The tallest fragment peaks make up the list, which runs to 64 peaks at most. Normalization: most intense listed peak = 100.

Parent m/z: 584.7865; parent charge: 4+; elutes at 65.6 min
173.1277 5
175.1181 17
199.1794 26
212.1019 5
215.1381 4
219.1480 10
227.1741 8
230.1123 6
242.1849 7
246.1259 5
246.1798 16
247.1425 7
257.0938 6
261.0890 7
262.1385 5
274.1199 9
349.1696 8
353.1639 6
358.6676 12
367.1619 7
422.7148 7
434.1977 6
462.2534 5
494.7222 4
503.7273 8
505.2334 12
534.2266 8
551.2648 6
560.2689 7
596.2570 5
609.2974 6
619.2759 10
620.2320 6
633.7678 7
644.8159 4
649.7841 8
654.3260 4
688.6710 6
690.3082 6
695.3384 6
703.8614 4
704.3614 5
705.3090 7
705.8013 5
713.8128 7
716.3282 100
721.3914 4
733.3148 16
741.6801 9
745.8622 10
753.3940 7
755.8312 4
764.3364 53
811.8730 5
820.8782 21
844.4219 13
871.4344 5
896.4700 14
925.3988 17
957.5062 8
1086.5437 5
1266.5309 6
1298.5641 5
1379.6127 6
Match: IC(+57.02)ANHHITTAMELKPNAGSDR
How sure: 0.99
Next best: none close
PTMs: carbamidomethylation on C2
Formula: C96H158N32O32S2
Calculated mass: 2335.1161 Da
Bonds covered: 16 of 20
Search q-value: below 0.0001
Source protein: Ran-specific GTPase-activating protein (ranbp1, A0A671YRK2)
Residues whose order the peaks leave open: A3-H5, G18-D20
Assigned peaks:
175.12	y(1)
434.20	y(4)
505.23	y(5)
619.28	y(6)
716.33	y(7)
358.67	y(7)++
844.42	y(8)
422.71	y(8)++
957.51	y(9)
1086.54	y(10)
609.30	y(11)++
644.82	y(12)++
695.34	y(13)++
745.86	y(14)++
741.68	y(20)+++
274.12	b(2)
596.26	b(5)
733.31	b(6)
367.16	b(6)++
560.27	b(10)++
1379.61	b(12)
690.31	b(12)++
551.26	b(10)-H2O++
246.13	a(2)
212.10	internal-PN
215.14	internal-IT
242.18	internal-LK
261.09	internal-ME

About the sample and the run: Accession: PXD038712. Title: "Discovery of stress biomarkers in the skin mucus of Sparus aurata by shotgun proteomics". Origin (species): Sparus aurata. The sample: material: skin mucus; treatment: hypoxia. The proteins underwent trypsin digestion. The instrument used was Q Exactive.